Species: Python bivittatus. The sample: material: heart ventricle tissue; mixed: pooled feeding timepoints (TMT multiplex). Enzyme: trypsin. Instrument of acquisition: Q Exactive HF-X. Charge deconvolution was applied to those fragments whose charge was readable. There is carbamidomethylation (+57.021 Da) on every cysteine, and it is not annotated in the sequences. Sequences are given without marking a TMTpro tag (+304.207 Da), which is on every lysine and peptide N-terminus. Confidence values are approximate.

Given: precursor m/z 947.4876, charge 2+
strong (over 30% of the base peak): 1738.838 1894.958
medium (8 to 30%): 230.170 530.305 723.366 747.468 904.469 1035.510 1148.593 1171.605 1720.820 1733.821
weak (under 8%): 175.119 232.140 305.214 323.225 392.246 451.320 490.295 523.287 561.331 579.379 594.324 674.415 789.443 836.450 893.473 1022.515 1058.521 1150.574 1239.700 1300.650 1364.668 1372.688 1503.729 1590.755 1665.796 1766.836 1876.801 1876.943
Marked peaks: 175.119 (y1+ +R), 530.305 (y4+ +NLQ), 1058.521 (y9+), 1171.605 (y10+ +L), 1300.650 (y11+ +E), 392.246 (b1+ +S), 523.287 (b2+ +M), 594.324 (b3+ +A), 723.366 (b4+ +E), 836.450 (b5+ +L), 893.473 (b6+ +G), 1022.515 (b7+ +E), 1150.574 (b8+ +Q), 1364.668 (b10+ +VD), 305.214 (intact tag)
Best match: SMAELGEQVDNLQR
Match confidence: firm, 99%
Modified residues: only the fixed ones | Chemical formula: C72[13C]7H133N21[15N]2O28S | Precursor mass error: +1.0 ppm | Share of listed intensity explained: 24% | Bonds covered: 10 of 13 | Protein match: Myosin heavy chain, cardiac muscle isoform isoform X3 (LOC103050634, A0A9F2QWV4) | Position in protein: 1289-1302 | Measured neutral mass: 1892.961 Da | Cleavage: one end was not made by the enzyme | Residues whose order the peaks leave open: V9-D10, N11-Q13